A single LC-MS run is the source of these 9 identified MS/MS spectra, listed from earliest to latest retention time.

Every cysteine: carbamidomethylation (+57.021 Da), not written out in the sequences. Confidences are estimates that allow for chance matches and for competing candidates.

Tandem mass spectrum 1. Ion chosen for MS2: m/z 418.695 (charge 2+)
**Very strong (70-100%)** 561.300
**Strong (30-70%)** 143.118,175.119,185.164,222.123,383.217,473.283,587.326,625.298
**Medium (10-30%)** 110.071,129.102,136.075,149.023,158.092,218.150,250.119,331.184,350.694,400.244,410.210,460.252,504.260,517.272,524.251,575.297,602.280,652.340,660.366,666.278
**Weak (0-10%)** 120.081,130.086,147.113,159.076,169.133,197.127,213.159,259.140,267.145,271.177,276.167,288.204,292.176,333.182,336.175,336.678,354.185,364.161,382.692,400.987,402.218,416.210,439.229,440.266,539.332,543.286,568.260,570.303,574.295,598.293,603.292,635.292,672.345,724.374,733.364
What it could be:
1) GLGEM[Oxidation]DAK (90%)
Chemical formula: C33H57N9O14S | Bond coverage: 4 of 7 | Species: Mycobacterium tuberculosis
Identified fragments: y1-H2O = 129.102, y1-NH3 = 130.086, a2 = 143.118, y1 = 147.113, y2 = 218.150, y3 = 333.182, y6-CH4SO = 602.280, y6 = 666.278

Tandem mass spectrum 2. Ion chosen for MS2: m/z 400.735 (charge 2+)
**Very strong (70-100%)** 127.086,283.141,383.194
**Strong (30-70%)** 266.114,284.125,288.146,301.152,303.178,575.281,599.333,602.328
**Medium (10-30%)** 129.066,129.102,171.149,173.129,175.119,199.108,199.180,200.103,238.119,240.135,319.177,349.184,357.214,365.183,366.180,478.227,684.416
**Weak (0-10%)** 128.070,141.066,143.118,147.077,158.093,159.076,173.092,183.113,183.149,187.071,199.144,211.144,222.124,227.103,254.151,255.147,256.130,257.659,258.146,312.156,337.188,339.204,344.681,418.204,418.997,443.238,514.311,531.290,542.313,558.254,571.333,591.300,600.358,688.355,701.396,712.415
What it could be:
1) VVAIDQR (90%)
Chemical formula: C34H61N11O11 | Bond coverage: 6 of 6 | Species: Mycobacterium tuberculosis
Identified fragments: y1-NH3 = 158.093, a2 = 171.149, y1 = 175.119, b2 = 199.144, y2 = 303.178, y3 = 418.204, y4 = 531.290, y5 = 602.328, y6 = 701.396

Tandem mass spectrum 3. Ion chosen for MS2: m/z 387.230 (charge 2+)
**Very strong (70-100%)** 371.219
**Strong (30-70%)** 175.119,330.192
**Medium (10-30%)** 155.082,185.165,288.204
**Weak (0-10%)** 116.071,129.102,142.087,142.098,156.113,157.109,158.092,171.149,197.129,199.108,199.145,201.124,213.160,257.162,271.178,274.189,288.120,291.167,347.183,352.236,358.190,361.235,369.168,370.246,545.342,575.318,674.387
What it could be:
1) VVTADLR (95%)
Chemical formula: C33H60N10O11 | Bond coverage: 4 of 6 | Species: Mycobacterium tuberculosis
Identified fragments: y1-H2O = 157.109, y1-NH3 = 158.092, a2 = 171.149, y1 = 175.119, b2 = 199.145, y2-NH3 = 271.178, internal TAD = 288.120, y2 = 288.204, y5 = 575.318, y6 = 674.387

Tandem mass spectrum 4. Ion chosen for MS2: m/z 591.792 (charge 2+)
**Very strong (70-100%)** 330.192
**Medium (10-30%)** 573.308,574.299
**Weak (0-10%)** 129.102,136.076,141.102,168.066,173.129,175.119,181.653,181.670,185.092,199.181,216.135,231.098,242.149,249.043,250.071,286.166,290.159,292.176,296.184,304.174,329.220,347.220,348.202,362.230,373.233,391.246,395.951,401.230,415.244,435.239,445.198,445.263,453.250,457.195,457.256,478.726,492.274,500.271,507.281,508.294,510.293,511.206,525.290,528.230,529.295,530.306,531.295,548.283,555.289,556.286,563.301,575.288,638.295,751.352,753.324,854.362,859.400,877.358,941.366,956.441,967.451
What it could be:
1) SKLTDFDSNR (90%)
Chemical formula: C49H79N15O19 | Bond coverage: 6 of 9 | Species: Mycobacterium tuberculosis
Identified fragments: y1 = 175.119, b2 = 216.135, b3 = 329.220, y9 2+ = 548.283, y5 = 638.295, y6 = 753.324, y7 = 854.362, y8 = 967.451

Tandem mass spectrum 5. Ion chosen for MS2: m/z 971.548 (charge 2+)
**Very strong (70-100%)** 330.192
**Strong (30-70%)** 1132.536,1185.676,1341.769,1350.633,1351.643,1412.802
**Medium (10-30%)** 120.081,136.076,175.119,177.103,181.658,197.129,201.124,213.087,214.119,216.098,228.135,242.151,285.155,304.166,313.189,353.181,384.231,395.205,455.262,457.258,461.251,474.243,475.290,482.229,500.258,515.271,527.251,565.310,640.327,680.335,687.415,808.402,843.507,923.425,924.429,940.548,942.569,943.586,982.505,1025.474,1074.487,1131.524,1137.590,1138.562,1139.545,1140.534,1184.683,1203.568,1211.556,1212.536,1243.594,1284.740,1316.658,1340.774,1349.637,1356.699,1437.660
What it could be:
1) GFVQVAGVNQVGVLLAQSR (90%)
Chemical formula: C86H144N26O25 | Bond coverage: 8 of 18 | Species: Mycobacterium tuberculosis
Identified fragments: immonium F = 120.081, y1 = 175.119, a2 = 177.103, b3 = 304.166, y4 = 461.251, y6 = 687.415, y8 = 843.507, y9 = 942.569, b10-H2O = 982.505, y11 = 1184.683, y13 = 1340.774
Another precursor seems to contribute: AAVAAASDGTIALLSYSPDTLDQDFATAR, charge 3, m/z 971.15; its peaks: b3 = 242.151, b4 = 313.189, b6 = 455.262, y5 = 565.310, y6 = 680.335, y7 = 808.402, y8 = 923.425, y12 = 1349.637

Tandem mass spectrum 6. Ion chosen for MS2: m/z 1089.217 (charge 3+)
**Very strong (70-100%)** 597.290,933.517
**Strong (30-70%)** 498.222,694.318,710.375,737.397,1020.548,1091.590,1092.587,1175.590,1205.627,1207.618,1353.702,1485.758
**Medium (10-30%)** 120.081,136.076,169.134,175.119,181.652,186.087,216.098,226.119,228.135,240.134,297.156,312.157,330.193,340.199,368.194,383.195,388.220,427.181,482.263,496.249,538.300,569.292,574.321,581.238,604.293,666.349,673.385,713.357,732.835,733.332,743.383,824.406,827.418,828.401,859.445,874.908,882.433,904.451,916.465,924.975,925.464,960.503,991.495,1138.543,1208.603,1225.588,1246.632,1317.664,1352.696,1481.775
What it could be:
1) AAEHGDLPLSFSVTNIQPAAAGSATADVSVSGPK (90%)
Chemical formula: C141H225N39O50 | Bond coverage: 16 of 33 | Species: Mycobacterium tuberculosis
Identified fragments: immonium F = 120.081, internal AGS = 216.098, internal PAA = 240.134, internal QPA = 297.156, internal QPAA = 368.194, internal GDLP = 383.195, y4 = 388.220, b10 2+ = 496.249, y6 = 574.321, b6 = 581.238, b12-H2O 2+ = 604.293, y7 = 673.385, b7 = 694.318, b14 2+ = 713.357, y17 2+ = 743.383, y9 = 859.445, b17-NH3 2+ = 882.433, b9 = 904.451, y10 = 960.503, b10 = 991.495, b11 = 1138.543, y13 = 1175.590, b12 = 1225.588, y14 = 1246.632, y15 = 1317.664, y17 = 1485.758

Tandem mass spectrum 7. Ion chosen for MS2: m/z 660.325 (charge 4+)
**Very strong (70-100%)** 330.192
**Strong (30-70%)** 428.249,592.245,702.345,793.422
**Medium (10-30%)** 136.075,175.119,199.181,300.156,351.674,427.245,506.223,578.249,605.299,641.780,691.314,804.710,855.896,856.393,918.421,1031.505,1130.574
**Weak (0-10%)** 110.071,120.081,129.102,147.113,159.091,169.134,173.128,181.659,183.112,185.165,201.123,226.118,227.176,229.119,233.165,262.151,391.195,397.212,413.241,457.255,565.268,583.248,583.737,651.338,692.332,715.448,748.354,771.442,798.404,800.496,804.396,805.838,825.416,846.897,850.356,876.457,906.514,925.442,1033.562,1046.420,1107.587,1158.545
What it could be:
1) LLPATDDRCETHVVITDPVDESR (90%)
Chemical formula: C110H180N32O41S | Bond coverage: 9 of 22 | Species: Mycobacterium tuberculosis
Identified fragments: immonium H = 110.071, y1 = 175.119, a2 = 199.181, b2 = 227.176, y2 = 262.151, y6 2+ = 351.674, y3 = 391.195, y4 = 506.223, y6 = 702.345, b14 2+ = 804.396, y21 3+ = 804.710, y8 = 918.421, y9 = 1031.505, y10 = 1130.574
Another precursor seems to contribute: EVALLPFTSSVR, charge 2, m/z 659.87; its peaks: b2 = 229.119, b3 = 300.156, b4 = 413.241, y7 = 793.422, y8 = 906.514

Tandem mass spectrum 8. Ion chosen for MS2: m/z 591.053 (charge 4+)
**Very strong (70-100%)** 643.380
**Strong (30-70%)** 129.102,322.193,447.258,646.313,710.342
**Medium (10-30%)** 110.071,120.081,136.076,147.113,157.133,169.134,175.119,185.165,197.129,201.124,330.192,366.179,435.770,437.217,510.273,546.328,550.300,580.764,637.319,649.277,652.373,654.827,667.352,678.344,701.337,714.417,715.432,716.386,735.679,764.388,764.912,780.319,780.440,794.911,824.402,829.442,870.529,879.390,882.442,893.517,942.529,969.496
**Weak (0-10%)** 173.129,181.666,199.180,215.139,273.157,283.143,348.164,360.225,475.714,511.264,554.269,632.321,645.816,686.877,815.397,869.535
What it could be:
1) EVHALAESHGM[Oxidation]LQLDAPVSGGVK (99%)
Chemical formula: C101H165N29O34S | Bond coverage: 12 of 22 | Species: Mycobacterium tuberculosis
Identified fragments: immonium H = 110.071, y1-H2O = 129.102, y1 = 147.113, internal PV-CO = 169.134, internal PV = 197.129, a2 = 201.124, y7 2+ = 322.193, b3-H2O = 348.164, y4 = 360.225, b3 = 366.179, b4 = 437.217, y5 = 447.258, y6 = 546.328, b5 = 550.300, b11-H2O 2+ = 580.764, y7 = 643.380, b12 2+ = 646.313, b13-H2O 2+ = 701.337, b13 2+ = 710.342, y8 = 714.417, b15-H2O 2+ = 815.397, b15 2+ = 824.402, y9 = 829.442, y10 = 942.529

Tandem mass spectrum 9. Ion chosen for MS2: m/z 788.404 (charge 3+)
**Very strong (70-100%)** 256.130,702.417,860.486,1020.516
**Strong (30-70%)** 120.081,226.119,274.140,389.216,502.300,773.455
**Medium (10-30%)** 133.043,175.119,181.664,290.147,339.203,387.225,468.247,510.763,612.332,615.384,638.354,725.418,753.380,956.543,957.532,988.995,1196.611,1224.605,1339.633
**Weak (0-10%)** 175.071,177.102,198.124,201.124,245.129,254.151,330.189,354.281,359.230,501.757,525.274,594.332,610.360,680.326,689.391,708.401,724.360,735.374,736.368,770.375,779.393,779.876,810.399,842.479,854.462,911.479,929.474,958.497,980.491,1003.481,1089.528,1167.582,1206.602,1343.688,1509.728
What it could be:
1) SSVLPQIEGLDGFCSASLLVDR (99%)
Chemical formula: C102H167N27O35S | Bond coverage: 19 of 21 | Species: Mycobacterium tuberculosis
Identified fragments: immonium F = 120.081, immonium C(cam) = 133.043, b2 = 175.071, y1 = 175.119, internal PQ-CO = 198.124, internal SL = 201.124, internal PQ = 226.119, b3-H2O = 256.130, b3 = 274.140, y2 = 290.147, internal LPQ = 339.203, a4 = 359.230, b4 = 387.225, y3 = 389.216, internal PQIE = 468.247, y9-H2O 2+ = 501.757, y4 = 502.300, y9 2+ = 510.763, b6-H2O = 594.332, b6 = 612.332, y5 = 615.384, internal PQIEGL = 638.354, y6 = 702.417, b7-NH3 = 708.401, b7 = 725.418, y7 = 773.455, y8-H2O = 842.479, b8 = 854.462, y8 = 860.486, b9 = 911.479, y18 2+ = 988.995, y9-NH3 = 1003.481, y9 = 1020.516, y10 = 1167.582, b12 = 1196.611, y11-H2O = 1206.602, y11 = 1224.605, y12 = 1339.633, b13 = 1343.688, y14 = 1509.728

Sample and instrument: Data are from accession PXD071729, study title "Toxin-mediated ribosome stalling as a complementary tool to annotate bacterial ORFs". Sample from Mycobacterium tuberculosis H37Rv. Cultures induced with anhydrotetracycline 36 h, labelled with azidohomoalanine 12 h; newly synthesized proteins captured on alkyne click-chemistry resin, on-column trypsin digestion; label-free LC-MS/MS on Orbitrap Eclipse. Protein digestion was performed with trypsin. What were the spectra measured on? Orbitrap Eclipse.